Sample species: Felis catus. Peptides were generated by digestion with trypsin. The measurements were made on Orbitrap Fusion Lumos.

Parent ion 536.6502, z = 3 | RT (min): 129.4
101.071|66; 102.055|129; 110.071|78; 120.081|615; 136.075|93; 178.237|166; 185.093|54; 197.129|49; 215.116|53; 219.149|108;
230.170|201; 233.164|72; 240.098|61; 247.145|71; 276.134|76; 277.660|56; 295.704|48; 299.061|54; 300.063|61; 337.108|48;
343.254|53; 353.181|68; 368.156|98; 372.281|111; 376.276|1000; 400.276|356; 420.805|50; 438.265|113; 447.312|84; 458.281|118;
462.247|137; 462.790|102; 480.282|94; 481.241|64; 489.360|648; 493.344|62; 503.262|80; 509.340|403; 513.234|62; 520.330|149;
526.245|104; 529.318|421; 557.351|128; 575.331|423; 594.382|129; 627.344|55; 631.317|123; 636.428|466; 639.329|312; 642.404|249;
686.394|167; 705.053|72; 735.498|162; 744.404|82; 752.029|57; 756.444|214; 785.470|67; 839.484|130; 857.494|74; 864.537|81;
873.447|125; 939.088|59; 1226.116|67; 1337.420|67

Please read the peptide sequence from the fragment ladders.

Neutral mass 1606.929 Da (precursor m/z 536.6502, 3+).

The y ions, taken from the C-terminus, build up from water plus a proton (19.018):
y1 376.276: +357.258 = K(+229.16)
y2 489.360: +113.084 = L/I
y3 636.428: +147.068 = F
y4 735.498: +99.070 = V
y5 864.537: +129.039 = E
Difference between MH+ and the last y ion: 743.40 = a gap of unknown composition

b fragments, read from the N-terminus, starting with one proton (1.007):
b2 247.145: +246.138 = possibly F + V (order not shown)
b4 503.262: +256.117 = maybe Q + Q
b5 631.317: +128.055 = Q
b6 744.404: +113.087 = L/I
b7 873.447: +129.043 = E

That gives {246.138}{256.117}QLEVFLK[TMT6plex]; these steps do not settle the rest. Mass does not tell L from I, so L stands for either.

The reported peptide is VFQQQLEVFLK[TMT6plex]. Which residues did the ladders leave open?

VF accounts for the 246.138 gap (calc. 246.137).
QQ accounts for the 256.117 gap (calc. 256.117).
Calculated mass 1606.929 Da; observed 1606.929 Da.

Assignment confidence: very high
Fragment annotation: y1+ at 376.276 | y2+ at 489.360 | F immonium at 120.081 | y3+ at 636.428 | cleaved tag at 230.170 | y4+ at 735.498 | E immonium at 102.055 | b7+ at 873.447 | b5+ at 631.317 | a2+ at 219.149 | b6+ at 744.404 | y5+ at 864.537 | b4+ at 503.262 | b2+ at 247.145 | Q immonium at 101.071